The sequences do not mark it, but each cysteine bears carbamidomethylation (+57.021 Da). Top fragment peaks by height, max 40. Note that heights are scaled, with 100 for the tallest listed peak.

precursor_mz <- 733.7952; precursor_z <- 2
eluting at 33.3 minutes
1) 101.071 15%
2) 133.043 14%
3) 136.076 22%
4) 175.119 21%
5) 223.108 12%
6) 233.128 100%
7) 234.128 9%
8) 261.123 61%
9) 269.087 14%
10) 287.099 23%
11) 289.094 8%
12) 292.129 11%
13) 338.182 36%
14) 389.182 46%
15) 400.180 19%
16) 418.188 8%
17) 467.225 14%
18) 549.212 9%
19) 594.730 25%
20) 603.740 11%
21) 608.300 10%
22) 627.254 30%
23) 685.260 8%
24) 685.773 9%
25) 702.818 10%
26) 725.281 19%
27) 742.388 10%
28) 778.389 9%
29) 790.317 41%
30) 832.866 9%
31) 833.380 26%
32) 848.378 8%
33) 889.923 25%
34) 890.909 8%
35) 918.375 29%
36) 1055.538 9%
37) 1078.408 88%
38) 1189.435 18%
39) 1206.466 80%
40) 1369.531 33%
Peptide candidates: {"PYQCQYCEYR": "99%"}
Monoisotopic mass: 1465.5755 Da; Intensity explained: 76%; Cleavages seen: 9 of 9; Observed mass: 1465.576 Da; Residues whose order the peaks leave open: none
Fragment assignments: y1 (175.119) | y2 (338.182) | y3 (467.225) | y4 (627.254) | y5 (790.317) | y6 (918.375) | y7 (1078.408) | y8 (1206.466) | y8(2+) (603.740) | y9 (1369.531) | b2 (261.123) | b3 (389.182) | b4 (549.212) | y8-NH3 (1189.435) | y8-H2O(2+) (594.730) | a2 (233.128) | p-NH3(2+) (725.281) | QC internal (289.094) | YQ internal (292.129) | Q immonium (101.071) | C(cam) immonium (133.043) | Y immonium (136.076)

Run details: Sample species: Homo sapiens. Experimental condition: strain: U2OS; treatment: hydroxyurea; time: 24 h; extract: His10-SUMO-2 conjugate purification (denaturing). Digested with trypsin. Fragmentation: HCD.